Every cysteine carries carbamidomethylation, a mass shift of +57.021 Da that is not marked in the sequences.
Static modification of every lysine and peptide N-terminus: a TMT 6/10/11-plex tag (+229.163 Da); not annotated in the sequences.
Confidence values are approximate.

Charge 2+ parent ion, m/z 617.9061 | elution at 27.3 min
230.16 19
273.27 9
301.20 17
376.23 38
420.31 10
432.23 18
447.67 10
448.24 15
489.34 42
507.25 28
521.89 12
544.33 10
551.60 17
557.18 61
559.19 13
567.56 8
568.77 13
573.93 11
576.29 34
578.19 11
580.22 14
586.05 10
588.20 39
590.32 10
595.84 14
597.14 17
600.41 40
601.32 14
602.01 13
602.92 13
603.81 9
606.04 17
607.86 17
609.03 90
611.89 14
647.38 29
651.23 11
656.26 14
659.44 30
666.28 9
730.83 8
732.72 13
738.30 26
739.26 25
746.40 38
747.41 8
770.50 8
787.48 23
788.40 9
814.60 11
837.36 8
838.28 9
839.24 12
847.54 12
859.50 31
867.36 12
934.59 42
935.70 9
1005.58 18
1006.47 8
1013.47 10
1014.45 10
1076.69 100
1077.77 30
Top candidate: AFQAVIK
Confidence: near certain, 99%
PTMs: only the fixed ones
Theoretical neutral mass: 1233.7851 Da
Precursor mass error: +10.2 ppm
Explained intensity: 38%
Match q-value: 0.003
Protein: Large ribosomal subunit protein bL20 (rplT, P0A7L5)
Organism: Escherichia coli
Observed mass: 1233.798 Da
Residues the ladder does not order: none
Fragment matches:
ion	m/z
a1	273.27
b1	301.20
y1	376.23
a2	420.31
b2	448.24
y2	489.34
b3-NH3	559.19
b3	576.29
precursor-H2O 2+	609.03
b4	647.38
y4	659.44
b5	746.40
b5 isotope	747.41
y5-NH3	770.50
y5	787.48
y5 isotope	788.40
b6	859.50
y6	934.59
y6 isotope	935.70

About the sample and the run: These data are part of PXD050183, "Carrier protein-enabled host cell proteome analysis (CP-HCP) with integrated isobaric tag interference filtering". In terms of species, the sample is from Escherichia coli. Conditions of this sample: strain: DH5-alpha; material: cell lysate digest; medium: LB broth. Digest: trypsin. Spectra were recorded on Orbitrap Fusion using CID fragmentation. Expect fragment mass errors of up to 0.5 m/z.